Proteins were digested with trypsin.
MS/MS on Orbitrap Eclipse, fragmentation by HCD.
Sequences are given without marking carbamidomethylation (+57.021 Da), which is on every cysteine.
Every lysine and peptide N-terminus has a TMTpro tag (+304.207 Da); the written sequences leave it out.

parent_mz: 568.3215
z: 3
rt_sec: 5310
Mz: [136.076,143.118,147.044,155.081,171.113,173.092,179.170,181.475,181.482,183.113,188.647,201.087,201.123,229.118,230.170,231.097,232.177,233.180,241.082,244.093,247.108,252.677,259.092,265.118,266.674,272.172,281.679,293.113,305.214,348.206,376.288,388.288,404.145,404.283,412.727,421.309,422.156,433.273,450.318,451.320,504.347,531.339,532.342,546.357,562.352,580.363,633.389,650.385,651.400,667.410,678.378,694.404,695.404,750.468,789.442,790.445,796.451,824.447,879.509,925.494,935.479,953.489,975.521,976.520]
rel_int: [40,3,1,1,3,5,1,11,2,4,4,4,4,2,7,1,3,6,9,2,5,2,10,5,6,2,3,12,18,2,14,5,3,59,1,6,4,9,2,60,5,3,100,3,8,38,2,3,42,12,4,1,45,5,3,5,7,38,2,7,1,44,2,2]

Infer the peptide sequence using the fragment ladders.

The precursor at m/z 568.3215 with charge 3+ has a neutral mass of 1701.943 Da.

In the y series, reading runs from the C-terminus and begins at water plus a proton (19.018):
y1 451.320: +432.302 = K(+304.21)
y2 580.363: +129.043 = E
y3 651.400: +71.037 = A
y4 750.468: +99.068 = V
y5 879.509: +129.041 = E
From the end of the y ladder to the whole peptide (MH+): 823.44 = a gap of unknown composition

The b ladder begins at 1.007 (a proton) and is read from the N-terminus:
b1 404.283: +403.276 = V with the terminal +304.21
b2 532.342: +128.059 = Q
b3 695.404: +163.062 = Y
b4 824.447: +129.043 = E
b5 953.489: +129.042 = E

The sequence assigned to this spectrum is VQYEEVAEK, and its computed mass is 1701.943 Da.

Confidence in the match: confident, 99%
Labelled peaks: 136.076 -> imm(Y) | 143.118 -> int VA-CO | 171.113 -> int VA | 173.092 -> int AE-CO | 201.087 -> int AE | 201.123 -> int EV-CO | 229.118 -> int EV | 231.097 -> int EE-CO | 241.082 -> int EE-H2O | 259.092 -> int EE | 265.118 -> int YE-CO | 281.679 -> y2-H2O^2+ | 293.113 -> int YE | 305.214 -> whole tag | 376.288 -> a1 | 404.145 -> int YEE-H2O | 404.283 -> b1 | 422.156 -> int YEE | 451.320 -> y1 | 504.347 -> a2 | 532.342 -> b2 | 562.352 -> y2-H2O | 580.363 -> y2 | 633.389 -> y3-H2O | 651.400 -> y3 | 667.410 -> a3 | 678.378 -> b3-NH3 | 695.404 -> b3 | 750.468 -> y4 | 796.451 -> a4 | 824.447 -> b4 | 879.509 -> y5 | 925.494 -> a5 | 935.479 -> b5-H2O | 953.489 -> b5